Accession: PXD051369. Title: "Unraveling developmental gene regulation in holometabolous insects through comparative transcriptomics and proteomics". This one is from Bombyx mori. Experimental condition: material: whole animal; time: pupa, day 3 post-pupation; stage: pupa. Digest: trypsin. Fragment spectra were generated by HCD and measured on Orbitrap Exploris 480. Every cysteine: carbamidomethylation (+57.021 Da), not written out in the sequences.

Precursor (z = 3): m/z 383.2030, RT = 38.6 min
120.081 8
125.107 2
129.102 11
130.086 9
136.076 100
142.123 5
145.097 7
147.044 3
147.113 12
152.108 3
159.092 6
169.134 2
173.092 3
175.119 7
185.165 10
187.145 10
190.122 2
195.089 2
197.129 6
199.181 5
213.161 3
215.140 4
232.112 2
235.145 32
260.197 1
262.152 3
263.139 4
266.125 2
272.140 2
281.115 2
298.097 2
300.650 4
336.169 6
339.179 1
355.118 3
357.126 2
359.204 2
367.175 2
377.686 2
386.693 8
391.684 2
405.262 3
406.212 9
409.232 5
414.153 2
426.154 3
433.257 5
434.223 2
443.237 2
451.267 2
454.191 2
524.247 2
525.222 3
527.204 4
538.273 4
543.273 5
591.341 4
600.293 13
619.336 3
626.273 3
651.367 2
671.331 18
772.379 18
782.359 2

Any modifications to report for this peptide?
No, there is none to report.

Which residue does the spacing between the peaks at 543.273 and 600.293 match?
The residue mass of glycine (G) is 57.021, which matches the gap of 57.020.

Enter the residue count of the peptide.
Residues: 10.

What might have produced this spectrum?
YVLTAGHCVK, confident, 99%

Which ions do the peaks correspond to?
y_1: 147.113
y_3: 406.212
y_4: 543.273
y_4++: 272.140
y_5: 600.293
y_5++: 300.650
y_6: 671.331
y_6++: 336.169
y_7: 772.379
y_7++: 386.693
y_8++: 443.237
b_2: 263.139
y_1-H2O: 129.102
y_1-NH3: 130.086
y_7-H2O++: 377.686
a_2: 235.145
int TA-CO: 145.097
int TA: 173.092
int VL-CO: 185.165
int LT-CO: 187.145
int GH: 195.089
int LT-H2O: 197.129
int VL: 213.161
int LT: 215.140
int AGH: 266.125
int HC: 298.097
int GHC: 355.118
int TAGH: 367.175
int AGHC: 426.154
int GHCV: 454.191
immonium Y: 136.076

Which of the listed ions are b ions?
b2.

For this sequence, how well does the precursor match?
The m/z calculates to 383.2025, so the error is +1.4 ppm.

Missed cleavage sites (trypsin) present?
Missed sites: 0.

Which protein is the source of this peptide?
Phenoloxidase-activating enzyme (PPAE, Q9XXV0), residues 212 to 221; number of other genes with the same peptide: 1.